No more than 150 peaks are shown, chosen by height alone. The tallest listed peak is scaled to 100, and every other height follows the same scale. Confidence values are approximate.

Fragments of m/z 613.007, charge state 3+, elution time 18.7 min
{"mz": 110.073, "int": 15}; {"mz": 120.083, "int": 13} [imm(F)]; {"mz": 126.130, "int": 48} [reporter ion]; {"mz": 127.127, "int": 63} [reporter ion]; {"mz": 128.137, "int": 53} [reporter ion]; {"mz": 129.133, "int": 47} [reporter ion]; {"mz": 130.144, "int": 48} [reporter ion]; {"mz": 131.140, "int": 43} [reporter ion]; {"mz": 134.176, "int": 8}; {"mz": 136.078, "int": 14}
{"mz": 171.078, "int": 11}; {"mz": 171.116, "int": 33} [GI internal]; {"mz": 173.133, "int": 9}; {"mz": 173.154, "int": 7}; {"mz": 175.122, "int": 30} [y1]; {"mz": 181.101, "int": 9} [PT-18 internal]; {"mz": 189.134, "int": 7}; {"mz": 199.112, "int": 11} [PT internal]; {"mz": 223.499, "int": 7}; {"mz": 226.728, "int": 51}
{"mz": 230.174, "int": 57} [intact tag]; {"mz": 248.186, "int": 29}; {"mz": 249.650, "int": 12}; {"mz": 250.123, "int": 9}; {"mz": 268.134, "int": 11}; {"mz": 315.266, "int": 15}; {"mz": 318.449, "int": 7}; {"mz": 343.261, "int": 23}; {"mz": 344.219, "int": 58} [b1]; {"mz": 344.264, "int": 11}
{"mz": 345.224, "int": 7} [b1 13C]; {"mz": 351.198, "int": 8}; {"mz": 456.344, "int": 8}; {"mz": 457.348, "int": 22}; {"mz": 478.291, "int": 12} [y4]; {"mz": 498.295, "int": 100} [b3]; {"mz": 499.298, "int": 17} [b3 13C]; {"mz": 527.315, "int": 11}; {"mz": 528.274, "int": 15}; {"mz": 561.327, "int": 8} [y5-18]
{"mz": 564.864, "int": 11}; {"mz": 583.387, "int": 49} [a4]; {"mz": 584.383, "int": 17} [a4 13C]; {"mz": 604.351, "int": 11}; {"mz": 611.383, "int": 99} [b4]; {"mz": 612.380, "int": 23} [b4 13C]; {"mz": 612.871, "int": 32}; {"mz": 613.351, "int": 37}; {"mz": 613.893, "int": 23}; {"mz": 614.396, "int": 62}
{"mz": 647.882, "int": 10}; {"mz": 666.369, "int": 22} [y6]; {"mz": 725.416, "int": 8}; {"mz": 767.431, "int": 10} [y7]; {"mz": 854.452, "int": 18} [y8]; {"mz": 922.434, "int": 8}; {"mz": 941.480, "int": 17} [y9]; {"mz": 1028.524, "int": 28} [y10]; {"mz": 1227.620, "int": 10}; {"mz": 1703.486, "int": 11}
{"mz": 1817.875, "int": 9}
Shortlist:
#1 (+229.16)-NPGIPTSSSTSTGFVR	firm, 99%
Elemental formula: C76[13C]4H130N21[15N]O27
Calculated mass: 1835.9580 Da
Cleavages seen: 10 of 15
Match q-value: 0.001

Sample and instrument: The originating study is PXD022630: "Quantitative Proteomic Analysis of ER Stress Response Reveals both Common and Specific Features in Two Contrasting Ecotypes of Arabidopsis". Sample organism: Arabidopsis thaliana. The sample: material: whole seedlings. Proteins were proteolysed with trypsin. Which instrument and fragmentation? Q Exactive and HCD.